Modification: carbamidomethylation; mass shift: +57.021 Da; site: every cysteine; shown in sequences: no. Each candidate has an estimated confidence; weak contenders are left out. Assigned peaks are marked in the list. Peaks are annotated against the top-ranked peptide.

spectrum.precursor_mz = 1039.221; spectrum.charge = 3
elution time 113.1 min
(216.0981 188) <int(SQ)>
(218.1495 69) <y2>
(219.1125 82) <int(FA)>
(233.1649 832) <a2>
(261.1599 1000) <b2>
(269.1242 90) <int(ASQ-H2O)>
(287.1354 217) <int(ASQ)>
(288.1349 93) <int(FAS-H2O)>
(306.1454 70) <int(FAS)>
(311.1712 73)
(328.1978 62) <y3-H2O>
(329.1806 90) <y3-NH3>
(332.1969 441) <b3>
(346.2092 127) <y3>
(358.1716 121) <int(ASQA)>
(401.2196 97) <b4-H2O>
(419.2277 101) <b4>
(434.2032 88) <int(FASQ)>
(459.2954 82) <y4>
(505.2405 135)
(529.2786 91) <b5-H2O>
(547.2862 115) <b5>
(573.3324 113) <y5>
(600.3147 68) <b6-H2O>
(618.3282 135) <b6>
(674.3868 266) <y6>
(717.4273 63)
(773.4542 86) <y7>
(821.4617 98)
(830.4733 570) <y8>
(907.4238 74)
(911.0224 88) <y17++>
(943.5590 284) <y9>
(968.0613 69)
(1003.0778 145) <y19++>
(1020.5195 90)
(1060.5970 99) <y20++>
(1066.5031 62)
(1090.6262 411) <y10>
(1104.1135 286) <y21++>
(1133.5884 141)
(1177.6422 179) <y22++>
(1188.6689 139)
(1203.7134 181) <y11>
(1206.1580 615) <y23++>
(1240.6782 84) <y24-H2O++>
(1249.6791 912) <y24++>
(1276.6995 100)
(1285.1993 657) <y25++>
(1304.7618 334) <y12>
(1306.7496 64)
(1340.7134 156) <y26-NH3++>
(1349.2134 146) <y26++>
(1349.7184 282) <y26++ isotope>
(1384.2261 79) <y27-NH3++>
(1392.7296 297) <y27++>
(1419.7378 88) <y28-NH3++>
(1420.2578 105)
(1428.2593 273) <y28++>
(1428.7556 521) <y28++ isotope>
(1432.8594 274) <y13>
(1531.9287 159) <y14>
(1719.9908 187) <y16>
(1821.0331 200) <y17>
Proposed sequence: IFASQASGFSDALTGMVKTLFLGVTNLQAK
Assignment confidence: secure
Other candidates: n/a
PTMs: none
Elemental formula: C141H227N35O42S
Backbone bonds with an ion: 25 of 29
Organism: Homo sapiens
Precursor neutral mass: 3114.641 Da
Order taken from the database: I1-F2, A12-L13, G15-M16, A29-K30

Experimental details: The sample was sourced from Homo sapiens. Sample conditions: material: lung tissue; clinical group: lung adenocarcinoma tumor; method: nanoLC-MS/MS, Q Exactive Plus, data-dependent, label-free. The protease used was trypsin. Precursors were fragmented using HCD.